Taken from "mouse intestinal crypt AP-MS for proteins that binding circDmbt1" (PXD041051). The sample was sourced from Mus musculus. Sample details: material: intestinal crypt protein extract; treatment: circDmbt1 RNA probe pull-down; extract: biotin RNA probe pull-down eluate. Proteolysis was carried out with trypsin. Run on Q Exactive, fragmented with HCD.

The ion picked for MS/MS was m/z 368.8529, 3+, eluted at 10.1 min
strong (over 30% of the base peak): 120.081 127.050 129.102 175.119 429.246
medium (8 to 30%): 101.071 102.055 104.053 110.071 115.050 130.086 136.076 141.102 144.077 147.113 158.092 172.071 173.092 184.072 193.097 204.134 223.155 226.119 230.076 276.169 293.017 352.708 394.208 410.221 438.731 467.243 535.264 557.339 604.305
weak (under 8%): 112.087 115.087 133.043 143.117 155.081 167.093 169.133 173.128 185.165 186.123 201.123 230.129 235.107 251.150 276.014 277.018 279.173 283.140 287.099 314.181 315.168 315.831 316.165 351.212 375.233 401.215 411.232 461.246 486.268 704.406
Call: [Carbamidomethyl]-GGGGDFKPQGK
Probability correct: 0.75
Neutral mass: 1103.537 Da
Ion assignments: imm Q 101.071; b1 115.050; imm F 120.081; y1-H2O 129.102; y1-NH3 130.086; a2 144.077; y1 147.113; b2 172.071; y2-H2O 186.123; y2 204.134; int(GGD) 230.076; y5²⁺ 279.173; int(PQG) 283.140; int(GGGD) 287.099; y3-H2O 314.181; y3-NH3 315.168; y6²⁺ 352.708; y7-H2O²⁺ 401.215; y7²⁺ 410.221; y4-H2O 411.232; y4 429.246; y8²⁺ 438.731; y9²⁺ 467.243; y5 557.339; y6 704.406